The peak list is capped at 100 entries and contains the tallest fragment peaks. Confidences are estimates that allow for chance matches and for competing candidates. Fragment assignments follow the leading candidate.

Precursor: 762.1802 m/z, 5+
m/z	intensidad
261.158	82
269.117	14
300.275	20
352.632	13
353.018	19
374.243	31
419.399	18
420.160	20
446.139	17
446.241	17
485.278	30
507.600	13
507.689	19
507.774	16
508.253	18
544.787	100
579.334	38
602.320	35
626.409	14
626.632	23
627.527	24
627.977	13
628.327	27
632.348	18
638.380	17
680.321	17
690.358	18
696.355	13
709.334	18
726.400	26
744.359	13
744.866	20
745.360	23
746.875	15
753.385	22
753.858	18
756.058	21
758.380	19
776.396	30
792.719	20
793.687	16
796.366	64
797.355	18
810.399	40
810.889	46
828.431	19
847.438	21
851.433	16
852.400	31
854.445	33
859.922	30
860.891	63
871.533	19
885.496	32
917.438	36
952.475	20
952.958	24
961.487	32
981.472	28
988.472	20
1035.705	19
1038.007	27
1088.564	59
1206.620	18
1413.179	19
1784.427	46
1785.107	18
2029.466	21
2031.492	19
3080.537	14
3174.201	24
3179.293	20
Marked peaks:
y5: 579.334
y6: 726.400
y7: 854.445
y9: 1088.564
y9++: 544.787
y13++: 744.866
y14++: 796.366
y15++: 860.891
y16++: 917.438
y17++: 952.958
y18++: 988.472
b2: 261.158
b3: 374.243
b14++: 810.399
b15++: 859.922
b13-NH3++: 744.359
precursor++++: 952.475
Best match: LFLFGEEPSKLDQDVLAALECADVDPHQFPAVHR, probability 90%
Chemical formula: C172H260N44O52S | Monoisotopic mass: 3805.8774 Da | Share of listed intensity explained: 38% | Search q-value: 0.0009 | Source protein: Ankyrin repeat and LEM domain-containing protein 2 (ANKLE2, Q86XL3) | Organism: Homo sapiens

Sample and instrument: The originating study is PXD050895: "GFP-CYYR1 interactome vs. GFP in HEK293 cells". The sample was obtained from Homo sapiens. Sample conditions: strain: HEK293; material: cell lysate; extract: GFP-Trap affinity pull-down. Digestion of the proteins employed trypsin. Setup: Q Exactive HF-X, HCD.